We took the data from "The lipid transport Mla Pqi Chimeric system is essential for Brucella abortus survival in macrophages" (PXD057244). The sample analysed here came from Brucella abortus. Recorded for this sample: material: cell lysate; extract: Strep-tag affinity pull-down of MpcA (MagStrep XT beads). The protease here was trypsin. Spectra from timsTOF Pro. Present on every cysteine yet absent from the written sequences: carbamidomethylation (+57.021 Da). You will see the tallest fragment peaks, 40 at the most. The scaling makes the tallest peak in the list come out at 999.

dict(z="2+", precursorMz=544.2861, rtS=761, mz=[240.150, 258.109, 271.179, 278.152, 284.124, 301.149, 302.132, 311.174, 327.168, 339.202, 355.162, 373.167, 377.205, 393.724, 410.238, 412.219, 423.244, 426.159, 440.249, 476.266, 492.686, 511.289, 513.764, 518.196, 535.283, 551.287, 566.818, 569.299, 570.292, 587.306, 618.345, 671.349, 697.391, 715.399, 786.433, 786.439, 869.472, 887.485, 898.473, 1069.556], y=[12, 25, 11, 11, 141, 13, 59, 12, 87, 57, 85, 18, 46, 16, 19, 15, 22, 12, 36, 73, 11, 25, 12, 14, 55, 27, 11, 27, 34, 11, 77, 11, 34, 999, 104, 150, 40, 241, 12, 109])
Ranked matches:
  AETAPAAVTEK - 99%
Calculated mass: 1086.5557 Da | Error: +1.8 ppm | Intensity explained: 75% | Cleavages seen: 6 of 10 | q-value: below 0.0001 | Observed mass: 1086.558 Da
Ion assignments:
- 284.124: b3-18
- 302.132: b3
- 311.174: internal APAA
- 339.202: internal PAAV
- 355.162: b4-18
- 373.167: b4
- 377.205: y3
- 393.724: y8^2
- 440.249: internal PAAVT
- 476.266: y4
- 535.283: precursor-18^2
- 618.345: y6
- 697.391: y7-18
- 715.399: y7
- 786.433: y8
- 869.472: y9-18
- 887.485: y9